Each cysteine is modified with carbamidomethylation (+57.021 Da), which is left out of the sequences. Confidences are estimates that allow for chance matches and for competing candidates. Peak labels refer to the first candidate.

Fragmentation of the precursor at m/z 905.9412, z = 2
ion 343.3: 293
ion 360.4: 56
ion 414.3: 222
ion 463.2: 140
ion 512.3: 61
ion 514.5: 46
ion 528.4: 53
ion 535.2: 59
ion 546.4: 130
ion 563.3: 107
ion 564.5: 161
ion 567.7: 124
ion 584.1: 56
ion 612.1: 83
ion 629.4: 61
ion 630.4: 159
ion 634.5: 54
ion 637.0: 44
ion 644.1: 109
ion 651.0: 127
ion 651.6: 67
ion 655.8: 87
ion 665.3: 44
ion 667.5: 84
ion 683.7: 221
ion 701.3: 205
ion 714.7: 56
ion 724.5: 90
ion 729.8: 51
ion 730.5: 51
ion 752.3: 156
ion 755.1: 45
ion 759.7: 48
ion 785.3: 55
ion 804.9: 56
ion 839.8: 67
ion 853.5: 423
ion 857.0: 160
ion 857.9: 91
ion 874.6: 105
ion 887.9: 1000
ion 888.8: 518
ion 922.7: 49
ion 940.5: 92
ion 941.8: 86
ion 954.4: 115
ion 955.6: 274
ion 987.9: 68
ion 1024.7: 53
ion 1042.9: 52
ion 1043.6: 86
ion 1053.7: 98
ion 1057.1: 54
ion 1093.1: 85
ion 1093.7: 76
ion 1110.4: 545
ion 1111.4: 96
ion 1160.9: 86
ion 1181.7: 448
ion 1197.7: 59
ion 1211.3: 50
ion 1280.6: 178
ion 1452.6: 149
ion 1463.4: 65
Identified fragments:
- y(4)+, 463.2
- b(7)+, 630.4
- y(14)-H2O++, 667.5
- b(8)+, 701.3
- y(7)+, 752.3
- y(8)+, 853.5
- b(11)-H2O+, 940.5
- y(9)+, 954.4
- y(10)+, 1053.7
- y(11)+, 1110.4
- y(11)+ M+1, 1111.4
- y(12)+, 1181.7
- y(13)+, 1280.6
Candidates, best first:
1. TATDAAVAGVTTTSTDNSK | high
Modifications: none; Chemical formula: C72H123N21O33; Calculated mass: 1809.8592 Da; Error: +4.8 ppm; Bonds covered: 8 of 18; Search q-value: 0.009; Protein's organism: Rhizobium leguminosarum; Measured neutral mass: 1809.868 Da; Specificity: one end was not made by the enzyme

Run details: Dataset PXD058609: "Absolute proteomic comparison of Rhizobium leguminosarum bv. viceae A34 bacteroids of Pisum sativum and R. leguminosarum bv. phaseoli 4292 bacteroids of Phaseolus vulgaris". Bacteroid proteomes of near isogenic Rhizobium leguminosarum strains were compared between pea nodules (bv. viciae A34) and common bean nodules (bv. phaseoli 4292). Absolute protein abundance was measured with a Hi3 spike-in standard, using three biological replicates each run three times. Conditions of this sample: material: root nodule bacteroids. Cleaved with trypsin. For these measurements the instrument was LTQ Orbitrap and fragmentation was done by CID. Fragment masses are of low resolution, good to about 0.5 m/z.